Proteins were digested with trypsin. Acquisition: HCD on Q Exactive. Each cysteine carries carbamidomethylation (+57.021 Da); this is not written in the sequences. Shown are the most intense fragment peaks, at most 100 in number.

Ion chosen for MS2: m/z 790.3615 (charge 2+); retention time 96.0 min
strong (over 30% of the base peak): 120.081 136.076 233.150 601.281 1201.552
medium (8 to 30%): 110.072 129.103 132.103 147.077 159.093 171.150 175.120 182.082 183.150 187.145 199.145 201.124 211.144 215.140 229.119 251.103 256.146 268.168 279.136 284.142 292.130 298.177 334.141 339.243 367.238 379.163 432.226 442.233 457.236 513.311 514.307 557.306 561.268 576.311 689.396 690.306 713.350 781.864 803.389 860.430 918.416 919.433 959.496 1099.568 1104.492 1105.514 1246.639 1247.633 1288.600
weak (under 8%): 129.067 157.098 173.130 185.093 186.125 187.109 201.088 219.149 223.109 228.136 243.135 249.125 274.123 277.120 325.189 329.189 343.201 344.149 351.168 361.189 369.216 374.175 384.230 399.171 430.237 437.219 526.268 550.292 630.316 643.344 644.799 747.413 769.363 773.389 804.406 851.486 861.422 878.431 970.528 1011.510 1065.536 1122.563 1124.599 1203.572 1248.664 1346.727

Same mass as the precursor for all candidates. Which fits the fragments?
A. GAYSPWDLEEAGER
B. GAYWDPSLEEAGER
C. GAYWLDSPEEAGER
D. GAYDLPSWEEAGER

The answer is GAYSPWDLEEAGER, option A. b and y ions with a match: 15 for A, 10 for B, 9 for C and 9 for D.

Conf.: 0.99
Fragment matches: Imm-Y (136.08); y10 (1201.55); y10++ (601.28); y8 (918.42); b3 (292.13); y9 (1104.49); y1 (175.12); y7 (803.39); y6 (690.31); y11 (1288.60); b4 (379.16); y4 (432.23); Imm-W (159.09); y5 (561.27); int(PWD) (399.17); b3-H2O (274.12); y3 (361.19); b2 (129.07); a4 (351.17); y11++ (644.80)